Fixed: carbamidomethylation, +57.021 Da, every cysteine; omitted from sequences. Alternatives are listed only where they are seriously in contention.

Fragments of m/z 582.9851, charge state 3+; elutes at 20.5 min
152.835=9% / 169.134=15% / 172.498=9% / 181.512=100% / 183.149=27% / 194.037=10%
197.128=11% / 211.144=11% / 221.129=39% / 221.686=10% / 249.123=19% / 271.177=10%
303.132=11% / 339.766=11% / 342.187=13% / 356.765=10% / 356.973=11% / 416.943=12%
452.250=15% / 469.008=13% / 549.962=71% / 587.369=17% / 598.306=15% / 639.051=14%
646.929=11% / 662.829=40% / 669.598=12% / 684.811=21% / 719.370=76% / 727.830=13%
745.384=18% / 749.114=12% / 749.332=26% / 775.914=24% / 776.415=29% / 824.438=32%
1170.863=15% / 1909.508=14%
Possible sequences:
  VPIIEVDHVEDAAALR (prob. 90%)
Calculated mass: 1745.9312 Da
Cleavages seen: 7 of 15
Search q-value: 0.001
Protein match: adenylate kinase (CHLRE_12g519950v5, A0A2K3D425)
Neutral mass: 1745.933 Da
Order not fixed by the main ion series: V6-H8, E10-R16
Fragment ions: y7+ = 745.38, y11++ = 598.31, y12++ = 662.83, y13++ = 719.37, y14++ = 775.91, y15++ = 824.44, y15+++ = 549.96, b2+ = 197.13, b8++ = 452.25, y2-NH3+ = 271.18, a2+ = 169.13, y14++ iso1 = 776.42

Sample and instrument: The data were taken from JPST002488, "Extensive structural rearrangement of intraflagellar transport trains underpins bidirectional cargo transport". Sample from Chlamydomonas reinhardtii. Experimental condition: strain: CC-4422 (dhc1b-3, mt+); genotype: dhc1b-3 temperature-sensitive dynein-2 heavy chain mutant; material: cilia; treatment: 34 °C for 10 hours, in situ DSSO cross-linking; medium: Tris-acetate-phosphate (TAP); extract: DSSO cross-linked peptides, size exclusion chromatography fraction; fraction: SEC A3. The digesting enzyme was trypsin. Run on Orbitrap Eclipse.